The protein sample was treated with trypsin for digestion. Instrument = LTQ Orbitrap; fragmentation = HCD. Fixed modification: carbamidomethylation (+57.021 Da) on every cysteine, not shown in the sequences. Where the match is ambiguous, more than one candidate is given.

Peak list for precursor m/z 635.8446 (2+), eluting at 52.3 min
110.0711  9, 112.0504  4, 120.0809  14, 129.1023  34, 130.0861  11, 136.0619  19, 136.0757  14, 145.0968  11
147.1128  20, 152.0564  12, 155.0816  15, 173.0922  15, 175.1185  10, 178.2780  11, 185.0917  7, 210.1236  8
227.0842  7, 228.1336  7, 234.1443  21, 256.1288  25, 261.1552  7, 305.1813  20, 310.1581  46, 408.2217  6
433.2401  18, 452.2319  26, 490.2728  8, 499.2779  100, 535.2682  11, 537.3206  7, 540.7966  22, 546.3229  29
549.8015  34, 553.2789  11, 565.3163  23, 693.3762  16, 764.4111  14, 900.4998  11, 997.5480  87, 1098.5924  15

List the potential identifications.
ATTPK[Biotin]IQASK - probable

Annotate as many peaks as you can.
129.1023 = y1-H2O | 130.0861 = y1-NH3 | 145.0968 = a2 | 147.1128 = y1 | 155.0816 = b2-H2O | 173.0922 = b2 | 234.1443 = y2 | 256.1288 = b3-H2O | 305.1813 = y3 | 433.2401 = y4 | 452.2319 = internal PK[Biotin] | 490.2728 = y7-H2O++ | 499.2779 = y7++ | 535.2682 = internal TPK[Biotin]-H2O | 540.7966 = y8-H2O++ | 546.3229 = y5 | 549.8015 = y8++ | 553.2789 = internal TPK[Biotin] | 565.3163 = internal PK[Biotin]I | 693.3762 = internal PK[Biotin]IQ | 764.4111 = internal PK[Biotin]IQA | 900.4998 = y6 | 997.5480 = y7 | 1098.5924 = y8

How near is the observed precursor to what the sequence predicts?
Calculated m/z: 635.8448; error: -0.4 ppm.

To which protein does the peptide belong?
Nucleolar and coiled-body phosphoprotein 1 (Nolc1, E9Q5C9), residues 538 to 547.

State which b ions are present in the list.
b2.

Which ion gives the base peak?
m/z 499.2779, ion y7++, the last 7 residues (PKIQASK), charge 2+.